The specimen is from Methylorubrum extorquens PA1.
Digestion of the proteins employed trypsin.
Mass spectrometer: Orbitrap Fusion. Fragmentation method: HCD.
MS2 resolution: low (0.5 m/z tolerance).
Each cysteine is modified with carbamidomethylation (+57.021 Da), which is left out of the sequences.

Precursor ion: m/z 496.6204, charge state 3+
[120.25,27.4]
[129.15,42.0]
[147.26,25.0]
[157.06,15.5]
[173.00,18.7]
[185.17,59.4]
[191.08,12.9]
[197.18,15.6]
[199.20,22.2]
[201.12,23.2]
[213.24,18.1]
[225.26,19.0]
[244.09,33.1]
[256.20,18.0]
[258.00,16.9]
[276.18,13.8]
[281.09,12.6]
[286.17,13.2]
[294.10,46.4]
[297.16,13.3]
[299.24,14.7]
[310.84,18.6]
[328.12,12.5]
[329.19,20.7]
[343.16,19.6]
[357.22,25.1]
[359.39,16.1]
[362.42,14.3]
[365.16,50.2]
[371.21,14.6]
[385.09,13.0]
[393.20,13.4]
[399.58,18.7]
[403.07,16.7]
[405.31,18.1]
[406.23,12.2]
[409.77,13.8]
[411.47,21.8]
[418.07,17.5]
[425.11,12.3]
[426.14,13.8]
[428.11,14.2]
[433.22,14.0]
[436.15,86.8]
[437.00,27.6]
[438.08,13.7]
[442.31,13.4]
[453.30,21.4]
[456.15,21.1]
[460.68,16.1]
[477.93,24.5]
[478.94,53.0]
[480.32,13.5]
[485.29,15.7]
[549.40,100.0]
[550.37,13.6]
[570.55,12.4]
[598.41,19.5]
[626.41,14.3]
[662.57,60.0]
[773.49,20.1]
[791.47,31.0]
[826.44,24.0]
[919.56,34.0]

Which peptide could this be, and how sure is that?
VLDGALGAELIAAFK (0.99)

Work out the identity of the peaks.
y5: 549.40
y4: 436.15
y6: 662.57
a2: 185.17
y3: 365.16
y2: 294.10
y1-H2O: 129.15
y9: 919.56
y7: 791.47
y4 isotope: 437.00
immonium F: 120.25
y1: 147.26
b9: 826.44
b5: 456.15
b2: 213.24
b7: 626.41
y5 isotope: 550.37
b4: 385.09
b3: 328.12

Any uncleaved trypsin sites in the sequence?
No site was missed.

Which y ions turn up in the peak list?
y1, y2, y3, y4, y5, y6, y7 and y9.